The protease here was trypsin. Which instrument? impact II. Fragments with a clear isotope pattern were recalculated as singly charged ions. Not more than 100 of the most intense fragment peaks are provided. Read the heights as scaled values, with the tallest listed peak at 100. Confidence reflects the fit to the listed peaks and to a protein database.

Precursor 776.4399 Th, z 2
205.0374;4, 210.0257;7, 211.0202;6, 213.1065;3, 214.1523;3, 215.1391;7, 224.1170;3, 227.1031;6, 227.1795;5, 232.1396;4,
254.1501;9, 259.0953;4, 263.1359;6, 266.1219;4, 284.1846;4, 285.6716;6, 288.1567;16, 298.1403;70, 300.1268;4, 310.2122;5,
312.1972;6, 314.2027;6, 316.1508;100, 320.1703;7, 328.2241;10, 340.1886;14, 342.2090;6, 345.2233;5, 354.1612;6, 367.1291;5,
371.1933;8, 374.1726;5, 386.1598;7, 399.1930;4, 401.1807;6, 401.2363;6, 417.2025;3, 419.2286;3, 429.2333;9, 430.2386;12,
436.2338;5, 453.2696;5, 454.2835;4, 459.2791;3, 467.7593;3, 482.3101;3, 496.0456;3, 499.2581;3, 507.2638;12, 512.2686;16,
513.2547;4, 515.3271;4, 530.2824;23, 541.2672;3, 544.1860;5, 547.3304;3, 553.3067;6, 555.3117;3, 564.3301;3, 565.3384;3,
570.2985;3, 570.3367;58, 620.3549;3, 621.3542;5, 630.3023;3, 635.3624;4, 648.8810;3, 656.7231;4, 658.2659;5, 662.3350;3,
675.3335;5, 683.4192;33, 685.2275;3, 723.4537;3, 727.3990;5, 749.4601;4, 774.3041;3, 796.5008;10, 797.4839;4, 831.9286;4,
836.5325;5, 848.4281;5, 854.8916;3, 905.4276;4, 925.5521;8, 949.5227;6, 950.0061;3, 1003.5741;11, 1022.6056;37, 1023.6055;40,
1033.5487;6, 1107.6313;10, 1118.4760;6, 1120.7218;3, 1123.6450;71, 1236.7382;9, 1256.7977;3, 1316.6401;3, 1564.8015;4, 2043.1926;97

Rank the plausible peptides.
DSLITPEILPQLGR
ID confidence: 99%

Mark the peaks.
316.1508: b3, 1123.6450: y10, 298.1403: b3-H2O, 570.3367: y5, 1023.6055: y9 M+1, 1022.6056: y9, 683.4192: y6, 530.2824: b5, 288.1567: a3, 512.2686: b5-H2O, 340.1886: internal PEI, 328.2241: internal LIT, 796.5008: y7, 429.2333: b4, 1236.7382: y11, 925.5521: y8, 215.1391: internal IT, 401.2363: a4, 227.1031: internal PE, 553.3067: y5-NH3, 310.2122: internal LIT-H2O, 453.2696: internal PEIL, 345.2233: y3, 232.1396: y2